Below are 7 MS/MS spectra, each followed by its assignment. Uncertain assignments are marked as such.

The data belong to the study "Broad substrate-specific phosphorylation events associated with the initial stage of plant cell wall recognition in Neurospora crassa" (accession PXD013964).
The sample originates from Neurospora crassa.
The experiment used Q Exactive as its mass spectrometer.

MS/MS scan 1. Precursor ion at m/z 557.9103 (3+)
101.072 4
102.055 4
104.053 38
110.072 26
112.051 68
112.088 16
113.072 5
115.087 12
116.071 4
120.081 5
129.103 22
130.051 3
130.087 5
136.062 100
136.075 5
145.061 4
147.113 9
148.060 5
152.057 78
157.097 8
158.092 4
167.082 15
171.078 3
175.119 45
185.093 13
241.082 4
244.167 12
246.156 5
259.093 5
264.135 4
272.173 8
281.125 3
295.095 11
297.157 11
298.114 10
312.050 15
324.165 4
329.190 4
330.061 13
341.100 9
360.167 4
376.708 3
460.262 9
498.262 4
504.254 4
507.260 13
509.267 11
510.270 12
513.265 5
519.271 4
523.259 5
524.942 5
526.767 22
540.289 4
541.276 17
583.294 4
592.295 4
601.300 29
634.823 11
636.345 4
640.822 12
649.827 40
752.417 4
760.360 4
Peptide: no peptide assigned
Observed mass: 1670.709 Da

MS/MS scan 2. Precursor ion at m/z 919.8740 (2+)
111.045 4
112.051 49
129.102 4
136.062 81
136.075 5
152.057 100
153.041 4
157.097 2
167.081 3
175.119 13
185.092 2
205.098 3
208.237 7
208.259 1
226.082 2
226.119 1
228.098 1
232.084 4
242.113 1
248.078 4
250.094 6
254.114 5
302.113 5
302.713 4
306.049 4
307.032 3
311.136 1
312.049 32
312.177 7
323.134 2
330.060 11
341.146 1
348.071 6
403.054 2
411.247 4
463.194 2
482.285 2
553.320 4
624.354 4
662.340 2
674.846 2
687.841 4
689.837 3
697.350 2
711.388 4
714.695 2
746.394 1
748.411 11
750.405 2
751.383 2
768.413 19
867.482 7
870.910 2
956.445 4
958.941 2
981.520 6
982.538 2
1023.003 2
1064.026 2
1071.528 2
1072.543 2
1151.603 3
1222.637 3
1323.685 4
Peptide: YS(+79.97)STAS(+79.97)TNVGSAAAVHR [very weak] or YSS(+79.97)TAS(+79.97)TNVGSAAAVHR [very weak] or YS(+79.97)STAST(+79.97)NVGSAAAVHR [very weak] or YSS(+79.97)TAST(+79.97)NVGSAAAVHR [very weak]
Too few site-determining ions to place the modification firmly.
Observed mass: 1837.733 Da
Matched peaks (first sequence):
  136.075 imm Y
  175.119 y1
  312.177 y2
  411.247 y3
  482.285 y4
  553.320 y5
  624.354 y6
  662.340 y14-98^2+
  711.388 y7
  750.405 y8-18
  751.383 y8-17
  768.413 y8
  867.482 y9
  981.520 y10
  982.538 y10 isotope
  1151.603 y12-98
  1222.637 y13-98
  1323.685 y14-98

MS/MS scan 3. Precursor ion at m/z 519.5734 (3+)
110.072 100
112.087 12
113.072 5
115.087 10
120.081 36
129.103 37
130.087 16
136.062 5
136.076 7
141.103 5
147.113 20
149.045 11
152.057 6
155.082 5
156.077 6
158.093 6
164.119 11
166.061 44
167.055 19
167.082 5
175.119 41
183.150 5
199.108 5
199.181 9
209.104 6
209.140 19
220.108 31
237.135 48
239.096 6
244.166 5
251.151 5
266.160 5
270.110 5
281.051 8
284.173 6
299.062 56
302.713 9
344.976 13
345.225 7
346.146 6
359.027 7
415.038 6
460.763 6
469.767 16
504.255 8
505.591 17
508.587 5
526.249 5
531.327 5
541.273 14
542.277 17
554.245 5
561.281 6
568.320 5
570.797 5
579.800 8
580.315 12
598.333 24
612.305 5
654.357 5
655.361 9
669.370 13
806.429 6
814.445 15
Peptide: VHPTM(+15.99)AHAPS(+79.97)SGLR [weak] or VHPTM(+15.99)AHAPSS(+79.97)GLR [weak]
Too few site-determining ions to place the modification firmly.
Observed mass: 1555.698 Da
Matched peaks (first sequence):
  110.072 imm H
  112.087 imm R-17
  158.093 y1-17
  175.119 y1
  209.140 a2
  237.135 b2
  251.151 y5-98^2+
  345.225 y3
  346.146 internal-PTM(+15.99)
  554.245 b10-18^2+
  598.333 y6-98
  669.370 y7-98
  806.429 y8-98

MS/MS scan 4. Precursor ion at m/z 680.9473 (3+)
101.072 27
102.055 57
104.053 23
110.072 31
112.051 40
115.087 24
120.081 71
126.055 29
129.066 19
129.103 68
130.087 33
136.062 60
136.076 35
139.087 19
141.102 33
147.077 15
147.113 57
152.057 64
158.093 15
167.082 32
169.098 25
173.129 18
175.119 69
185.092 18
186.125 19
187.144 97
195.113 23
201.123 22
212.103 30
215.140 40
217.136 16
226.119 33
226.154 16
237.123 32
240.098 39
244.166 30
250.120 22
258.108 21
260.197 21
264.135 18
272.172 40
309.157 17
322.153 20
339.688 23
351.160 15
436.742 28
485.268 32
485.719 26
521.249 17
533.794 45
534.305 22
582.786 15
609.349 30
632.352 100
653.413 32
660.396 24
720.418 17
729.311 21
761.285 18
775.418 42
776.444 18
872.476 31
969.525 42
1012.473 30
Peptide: no reliable match
Observed mass: 2039.820 Da

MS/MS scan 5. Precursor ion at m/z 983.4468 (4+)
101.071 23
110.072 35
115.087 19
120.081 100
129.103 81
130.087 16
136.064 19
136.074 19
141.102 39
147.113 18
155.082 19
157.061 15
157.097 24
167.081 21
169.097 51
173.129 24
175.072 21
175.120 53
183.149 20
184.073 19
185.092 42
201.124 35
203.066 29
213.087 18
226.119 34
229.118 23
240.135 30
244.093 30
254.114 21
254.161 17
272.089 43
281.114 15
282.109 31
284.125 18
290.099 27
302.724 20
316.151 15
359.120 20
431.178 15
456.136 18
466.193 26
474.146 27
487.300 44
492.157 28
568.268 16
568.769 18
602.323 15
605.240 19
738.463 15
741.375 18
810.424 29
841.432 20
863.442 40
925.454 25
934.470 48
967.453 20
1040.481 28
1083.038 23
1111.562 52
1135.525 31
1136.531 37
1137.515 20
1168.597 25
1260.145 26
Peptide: unassigned
Observed mass: 3929.758 Da

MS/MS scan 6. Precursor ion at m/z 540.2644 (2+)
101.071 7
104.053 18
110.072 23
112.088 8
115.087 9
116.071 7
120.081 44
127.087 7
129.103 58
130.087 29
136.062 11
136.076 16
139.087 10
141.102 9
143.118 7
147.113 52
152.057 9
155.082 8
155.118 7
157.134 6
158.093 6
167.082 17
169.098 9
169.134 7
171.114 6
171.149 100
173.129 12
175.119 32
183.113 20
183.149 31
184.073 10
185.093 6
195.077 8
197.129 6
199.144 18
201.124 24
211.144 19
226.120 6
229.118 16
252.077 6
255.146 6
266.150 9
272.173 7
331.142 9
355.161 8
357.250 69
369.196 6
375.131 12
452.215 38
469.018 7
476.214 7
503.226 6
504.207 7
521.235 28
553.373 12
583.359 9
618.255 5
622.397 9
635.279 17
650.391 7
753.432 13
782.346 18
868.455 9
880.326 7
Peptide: LDMS(+79.97)PVPIK [very strong]
Modifications: phosphorylation on S4
Formula: C45H79N10O16PS
Observed mass: 1078.514 Da
Matched peaks:
  104.053 imm M
  129.103 y1-18
  130.087 y1-17
  147.113 y1
  201.124 a2
  229.118 b2
  357.250 y3
  553.373 y5
  622.397 y6-98
  753.432 y7-98
  868.455 y8-98

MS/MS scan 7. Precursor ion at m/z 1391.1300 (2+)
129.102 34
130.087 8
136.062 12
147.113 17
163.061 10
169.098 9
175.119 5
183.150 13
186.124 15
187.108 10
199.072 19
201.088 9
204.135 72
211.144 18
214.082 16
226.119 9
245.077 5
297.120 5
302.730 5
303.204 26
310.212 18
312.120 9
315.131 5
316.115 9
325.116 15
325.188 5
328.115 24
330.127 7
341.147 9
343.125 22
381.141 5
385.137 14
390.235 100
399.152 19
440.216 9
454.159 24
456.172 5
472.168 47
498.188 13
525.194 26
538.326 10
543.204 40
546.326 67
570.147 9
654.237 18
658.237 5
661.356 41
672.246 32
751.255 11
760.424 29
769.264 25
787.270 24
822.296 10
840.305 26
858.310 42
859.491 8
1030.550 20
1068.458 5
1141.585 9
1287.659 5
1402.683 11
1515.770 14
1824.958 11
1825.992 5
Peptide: no confident match
Observed mass: 2780.245 Da